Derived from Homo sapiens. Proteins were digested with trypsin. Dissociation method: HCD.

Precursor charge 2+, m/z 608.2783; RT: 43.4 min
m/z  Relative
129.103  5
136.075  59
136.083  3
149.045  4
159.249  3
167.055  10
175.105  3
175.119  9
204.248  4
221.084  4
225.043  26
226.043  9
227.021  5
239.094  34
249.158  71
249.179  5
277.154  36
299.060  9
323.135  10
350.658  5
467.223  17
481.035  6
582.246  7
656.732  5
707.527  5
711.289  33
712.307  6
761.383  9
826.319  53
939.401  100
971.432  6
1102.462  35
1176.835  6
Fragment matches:
175.119,y(1)
467.223,y(3)
582.246,y(4)
711.289,y(5)
826.319,y(6)
939.401,y(7)
1102.462,y(8)
277.154,b(2)
249.158,a(2)
136.075,imm. Y
Putative IDs:
1. IYLDEN[+0.9840]YER (confidence 99%)
Error: -2.9 ppm; Species: Homo sapiens